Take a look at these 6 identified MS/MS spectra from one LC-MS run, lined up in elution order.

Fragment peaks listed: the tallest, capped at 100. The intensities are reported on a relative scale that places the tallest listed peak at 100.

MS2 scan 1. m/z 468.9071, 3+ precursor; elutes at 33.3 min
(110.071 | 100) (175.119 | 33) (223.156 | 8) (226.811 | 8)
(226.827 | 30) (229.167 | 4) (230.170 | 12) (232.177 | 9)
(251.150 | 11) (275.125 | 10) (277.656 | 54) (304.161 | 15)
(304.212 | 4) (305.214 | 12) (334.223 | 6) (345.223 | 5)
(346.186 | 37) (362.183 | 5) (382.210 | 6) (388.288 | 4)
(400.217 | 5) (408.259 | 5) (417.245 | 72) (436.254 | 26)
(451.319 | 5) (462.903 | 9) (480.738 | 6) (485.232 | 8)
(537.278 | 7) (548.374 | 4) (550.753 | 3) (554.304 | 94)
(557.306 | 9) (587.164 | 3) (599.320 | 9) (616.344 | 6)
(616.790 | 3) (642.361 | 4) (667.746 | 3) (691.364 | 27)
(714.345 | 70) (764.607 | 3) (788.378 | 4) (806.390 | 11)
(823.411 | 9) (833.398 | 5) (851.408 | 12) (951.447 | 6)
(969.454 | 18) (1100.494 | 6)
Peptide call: (tmtpro)-MYDHHLER (99%)
Calculated mass: 1403.6941 Da
Cleavages seen: 7 of 7
Measured neutral mass: 1403.699 Da
Order not fixed by the main ion series: none
Peak annotations: imm. H at 110.07 | y(1) at 175.12 | HL-CO internal at 223.16 | HL internal at 251.15 | HH internal at 275.13 | y(4)++ at 277.66 | y(2) at 304.16 | cleaved tag at 305.21 | y(5)++ at 346.19 | y(3)-NH3 at 400.22 | a(1) at 408.26 | y(3) at 417.25 | b(1) at 436.25 | p-H2O+++ at 462.90 | y(7)++ at 485.23 | y(4)-NH3 at 537.28 | y(4) at 554.30 | b(2) at 599.32 | y(5) at 691.36 | b(3) at 714.35 | y(6)-H2O at 788.38 | y(6) at 806.39 | a(4) at 823.41 | b(4)-H2O at 833.40 | b(4) at 851.41 | y(7)-H2O at 951.45 | y(7) at 969.45

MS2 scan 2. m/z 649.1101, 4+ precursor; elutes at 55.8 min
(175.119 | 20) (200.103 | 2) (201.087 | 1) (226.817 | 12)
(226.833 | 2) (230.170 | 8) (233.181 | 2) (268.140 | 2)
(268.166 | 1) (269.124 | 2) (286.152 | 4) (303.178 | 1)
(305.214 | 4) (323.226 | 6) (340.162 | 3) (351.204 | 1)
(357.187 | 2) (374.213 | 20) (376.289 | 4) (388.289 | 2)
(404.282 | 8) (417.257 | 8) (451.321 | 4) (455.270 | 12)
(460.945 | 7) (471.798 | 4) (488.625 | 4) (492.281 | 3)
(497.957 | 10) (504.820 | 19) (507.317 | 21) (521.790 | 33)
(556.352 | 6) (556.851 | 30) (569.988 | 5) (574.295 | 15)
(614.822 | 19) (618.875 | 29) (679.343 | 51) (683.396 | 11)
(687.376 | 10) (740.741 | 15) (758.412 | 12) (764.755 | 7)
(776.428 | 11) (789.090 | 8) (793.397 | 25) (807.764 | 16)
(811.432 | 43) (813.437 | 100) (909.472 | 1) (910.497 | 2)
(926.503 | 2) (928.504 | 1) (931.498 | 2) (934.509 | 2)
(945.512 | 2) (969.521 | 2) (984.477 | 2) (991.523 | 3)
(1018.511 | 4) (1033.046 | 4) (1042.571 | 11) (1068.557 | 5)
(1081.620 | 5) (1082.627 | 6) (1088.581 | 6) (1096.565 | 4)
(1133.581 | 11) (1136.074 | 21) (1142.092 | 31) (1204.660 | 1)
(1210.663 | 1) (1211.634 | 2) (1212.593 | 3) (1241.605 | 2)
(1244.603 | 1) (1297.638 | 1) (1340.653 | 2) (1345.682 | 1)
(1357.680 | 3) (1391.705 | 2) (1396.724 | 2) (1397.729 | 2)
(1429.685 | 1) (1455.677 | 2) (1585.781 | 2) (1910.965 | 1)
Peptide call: (tmtpro)-VGK(tmtpro)DLDEADRQALAEAQR (99%)
Calculated mass: 2592.4117 Da
Cleavages seen: 12 of 17
Measured neutral mass: 2592.411 Da
Order not fixed by the main ion series: G2-D4, L5-D6, A8-D9, A14-E15
Peak annotations: y(1) at 175.12 | QA internal at 200.10 | EA internal at 201.09 | y(2)-NH3 at 286.15 | y(2) at 303.18 | cleaved tag at 305.21 | y(3)-NH3 at 357.19 | y(3) at 374.21 | a(1) at 376.29 | b(1) at 404.28 | b(4)++ at 504.82 | y(9)++ at 521.79 | b(10)+++ at 569.99 | y(5) at 574.30 | y(11)++ at 614.82 | b(6)++ at 618.88 | y(12)++ at 679.34 | b(7)++ at 683.40 | y(6) at 687.38 | b(15)+++ at 740.74 | y(7) at 758.41 | b(9)++ at 776.43 | y(14)++ at 793.40 | b(12)-NH3++ at 945.51 | y(9) at 1042.57 | y(12)-NH3 at 1340.65 | y(12) at 1357.68 | y(13)-NH3 at 1455.68 | y(14) at 1585.78

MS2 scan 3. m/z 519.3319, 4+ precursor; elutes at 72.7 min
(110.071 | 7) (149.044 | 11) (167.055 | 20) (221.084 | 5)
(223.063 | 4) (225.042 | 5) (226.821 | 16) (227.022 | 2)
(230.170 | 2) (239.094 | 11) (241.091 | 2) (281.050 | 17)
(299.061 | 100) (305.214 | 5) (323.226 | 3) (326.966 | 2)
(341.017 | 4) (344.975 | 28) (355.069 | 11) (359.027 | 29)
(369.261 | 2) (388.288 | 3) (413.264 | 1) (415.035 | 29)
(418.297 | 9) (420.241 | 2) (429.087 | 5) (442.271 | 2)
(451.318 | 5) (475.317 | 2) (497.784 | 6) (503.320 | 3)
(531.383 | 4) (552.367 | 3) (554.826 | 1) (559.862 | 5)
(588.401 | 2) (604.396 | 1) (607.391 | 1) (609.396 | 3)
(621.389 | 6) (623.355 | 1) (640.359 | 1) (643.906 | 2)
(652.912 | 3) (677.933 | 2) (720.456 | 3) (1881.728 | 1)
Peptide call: (tmtpro)-LLYDK(tmtpro)LPATK(tmtpro) (90%)
Calculated mass: 2073.3019 Da
Cleavages seen: 6 of 9
Measured neutral mass: 2073.298 Da
Order not fixed by the main ion series: Y3-K5, P7-A8
Peak annotations: cleaved tag at 305.21 | b(1) at 418.30 | y(1) at 451.32 | b(2) at 531.38 | y(2) at 552.37 | b(5)++ at 621.39 | b(6)++ at 677.93 | y(4) at 720.46

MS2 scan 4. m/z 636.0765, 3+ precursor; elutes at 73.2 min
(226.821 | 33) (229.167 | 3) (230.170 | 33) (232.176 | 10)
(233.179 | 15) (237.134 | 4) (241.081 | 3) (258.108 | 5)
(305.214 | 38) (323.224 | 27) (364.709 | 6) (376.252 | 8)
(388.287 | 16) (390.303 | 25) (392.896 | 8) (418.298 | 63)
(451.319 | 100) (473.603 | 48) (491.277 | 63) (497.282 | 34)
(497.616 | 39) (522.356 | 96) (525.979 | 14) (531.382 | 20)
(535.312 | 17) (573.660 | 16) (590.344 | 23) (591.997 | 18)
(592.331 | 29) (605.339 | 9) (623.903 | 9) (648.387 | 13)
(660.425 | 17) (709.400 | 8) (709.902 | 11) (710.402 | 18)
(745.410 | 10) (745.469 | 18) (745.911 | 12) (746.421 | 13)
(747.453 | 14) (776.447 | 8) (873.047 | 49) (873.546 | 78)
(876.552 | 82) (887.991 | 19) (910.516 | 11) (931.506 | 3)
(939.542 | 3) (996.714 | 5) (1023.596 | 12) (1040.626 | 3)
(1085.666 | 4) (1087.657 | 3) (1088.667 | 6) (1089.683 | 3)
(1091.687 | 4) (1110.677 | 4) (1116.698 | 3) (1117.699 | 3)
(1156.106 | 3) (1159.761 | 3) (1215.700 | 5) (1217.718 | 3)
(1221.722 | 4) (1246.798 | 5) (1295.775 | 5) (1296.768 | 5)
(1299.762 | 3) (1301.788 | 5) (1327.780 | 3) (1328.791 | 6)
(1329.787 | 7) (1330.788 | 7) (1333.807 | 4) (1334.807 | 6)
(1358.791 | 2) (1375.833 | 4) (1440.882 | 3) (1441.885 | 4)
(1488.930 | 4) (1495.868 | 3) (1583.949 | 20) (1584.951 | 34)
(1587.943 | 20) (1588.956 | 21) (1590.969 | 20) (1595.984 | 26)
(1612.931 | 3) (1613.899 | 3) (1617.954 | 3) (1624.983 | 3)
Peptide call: (tmtpro)-IIESYLK(tmtpro)K(tmtpro) (99%)
Calculated mass: 1905.2121 Da
Cleavages seen: 7 of 7
Measured neutral mass: 1905.208 Da
Order not fixed by the main ion series: none
Peak annotations: cleaved tag at 305.21 | a(1) at 390.30 | b(1) at 418.30 | y(1) at 451.32 | b(2) at 531.38 | y(5)++ at 623.90 | b(3) at 660.43 | b(4) at 747.45 | b(5) at 910.52 | y(3) at 996.71 | b(6) at 1023.60 | y(4) at 1159.76 | y(5) at 1246.80 | y(6)-NH3 at 1358.79 | y(6) at 1375.83 | y(7) at 1488.93

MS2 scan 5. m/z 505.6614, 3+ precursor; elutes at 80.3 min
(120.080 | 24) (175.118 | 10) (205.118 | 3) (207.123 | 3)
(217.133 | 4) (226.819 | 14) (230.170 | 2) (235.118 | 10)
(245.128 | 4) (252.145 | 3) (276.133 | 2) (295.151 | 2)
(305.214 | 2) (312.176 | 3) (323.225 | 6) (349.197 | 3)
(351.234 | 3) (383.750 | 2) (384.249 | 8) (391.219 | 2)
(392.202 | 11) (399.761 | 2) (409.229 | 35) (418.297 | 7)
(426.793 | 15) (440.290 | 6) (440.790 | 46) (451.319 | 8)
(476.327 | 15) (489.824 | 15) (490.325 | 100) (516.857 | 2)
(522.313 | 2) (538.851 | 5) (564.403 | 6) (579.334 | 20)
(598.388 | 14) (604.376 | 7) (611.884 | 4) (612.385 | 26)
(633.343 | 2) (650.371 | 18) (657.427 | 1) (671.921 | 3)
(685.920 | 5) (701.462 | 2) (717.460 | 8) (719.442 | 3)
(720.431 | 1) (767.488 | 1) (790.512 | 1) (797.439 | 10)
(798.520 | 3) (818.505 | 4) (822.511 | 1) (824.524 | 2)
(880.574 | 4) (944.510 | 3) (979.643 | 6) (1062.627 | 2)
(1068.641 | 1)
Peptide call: (tmtpro)-IWLPHLK(tmtpro) (90%)
Calculated mass: 1513.9630 Da
Cleavages seen: 6 of 6
Measured neutral mass: 1513.962 Da
Order not fixed by the main ion series: none
Peak annotations: cleaved tag at 305.21 | y(3)++ at 351.23 | y(4)++ at 399.76 | b(1) at 418.30 | y(1) at 451.32 | y(2) at 564.40 | b(2) at 604.38 | y(3) at 701.46 | b(3) at 717.46 | y(4) at 798.52

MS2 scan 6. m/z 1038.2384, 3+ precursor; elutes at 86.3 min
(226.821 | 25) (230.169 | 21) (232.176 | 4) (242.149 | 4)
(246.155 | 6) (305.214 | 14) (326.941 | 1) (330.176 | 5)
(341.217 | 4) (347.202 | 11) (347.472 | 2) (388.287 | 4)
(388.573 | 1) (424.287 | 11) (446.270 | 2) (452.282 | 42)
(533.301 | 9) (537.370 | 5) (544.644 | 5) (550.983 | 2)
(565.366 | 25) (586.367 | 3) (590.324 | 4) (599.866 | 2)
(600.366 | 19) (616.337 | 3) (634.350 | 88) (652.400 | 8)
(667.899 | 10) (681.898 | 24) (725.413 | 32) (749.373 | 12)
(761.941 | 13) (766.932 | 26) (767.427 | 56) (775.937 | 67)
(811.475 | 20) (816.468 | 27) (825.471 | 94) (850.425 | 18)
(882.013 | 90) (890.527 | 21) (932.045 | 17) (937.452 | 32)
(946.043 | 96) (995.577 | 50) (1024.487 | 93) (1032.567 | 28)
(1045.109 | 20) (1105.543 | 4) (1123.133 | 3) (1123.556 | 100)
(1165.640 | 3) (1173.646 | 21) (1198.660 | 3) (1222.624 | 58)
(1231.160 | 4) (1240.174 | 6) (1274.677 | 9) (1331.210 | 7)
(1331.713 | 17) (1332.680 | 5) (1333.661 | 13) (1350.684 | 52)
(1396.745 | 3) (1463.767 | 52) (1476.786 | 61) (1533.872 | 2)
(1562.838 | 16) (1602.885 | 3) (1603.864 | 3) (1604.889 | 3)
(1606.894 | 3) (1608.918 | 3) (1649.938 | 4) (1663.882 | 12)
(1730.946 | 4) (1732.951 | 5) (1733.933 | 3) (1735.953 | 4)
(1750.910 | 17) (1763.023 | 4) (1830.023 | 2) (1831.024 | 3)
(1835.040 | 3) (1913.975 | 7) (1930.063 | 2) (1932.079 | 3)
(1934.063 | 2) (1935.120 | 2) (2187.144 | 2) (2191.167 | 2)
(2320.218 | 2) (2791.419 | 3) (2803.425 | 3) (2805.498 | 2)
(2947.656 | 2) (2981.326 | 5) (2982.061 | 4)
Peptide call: (tmtpro)-FISDK(tmtpro)YSTVLQVVSSTDTSVTAR (99%)
Calculated mass: 3111.6949 Da
Cleavages seen: 21 of 22
Measured neutral mass: 3111.693 Da
Order not fixed by the main ion series: A22-R23
Peak annotations: LQ internal at 242.15 | y(2) at 246.16 | cleaved tag at 305.21 | y(3)-NH3 at 330.18 | VLQ internal at 341.22 | y(3) at 347.20 | a(1) at 424.29 | y(4) at 446.27 | b(1) at 452.28 | y(5) at 533.30 | a(2) at 537.37 | b(2) at 565.37 | b(5)++ at 600.37 | y(6)-H2O at 616.34 | y(6) at 634.35 | b(3) at 652.40 | b(6)++ at 681.90 | b(7)++ at 725.41 | y(7) at 749.37 | b(8)-H2O++ at 766.93 | b(4) at 767.43 | b(8)++ at 775.94 | b(9)-H2O++ at 816.47 | b(9)++ at 825.47 | y(8) at 850.43 | b(10)++ at 882.01 | y(9) at 937.45 | b(11)++ at 946.04 | b(12)++ at 995.58 | y(10) at 1024.49 | p-NH3+++ at 1032.57 | b(13)++ at 1045.11 | y(11)-H2O at 1105.54 | b(15)-H2O++ at 1123.13 | y(11) at 1123.56 | y(19)++ at 1173.65 | y(12) at 1222.62 | y(20)++ at 1231.16 | b(17)++ at 1240.17 | y(21)++ at 1274.68 | y(22)++ at 1331.21 | y(22)++ 13C at 1331.71 | y(13)-H2O at 1332.68 | y(13)-NH3 at 1333.66 | y(13) at 1350.68 | y(14) at 1463.77 | y(15) at 1562.84 | b(9) at 1649.94 | y(16) at 1663.88 | y(17) at 1750.91 | b(10) at 1763.02 | y(18) at 1913.98

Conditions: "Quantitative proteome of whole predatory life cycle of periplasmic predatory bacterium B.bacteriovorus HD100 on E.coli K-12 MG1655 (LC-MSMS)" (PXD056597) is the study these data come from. Derived from Bdellovibrio bacteriovorus HD100. Conditions of this sample: strain: HD100 and K-12 MG1655; material: cell pellet; genotype: wild type; medium: Ca/HEPES buffer. The digesting enzyme was trypsin. The mass spectrometer was Orbitrap Fusion Lumos.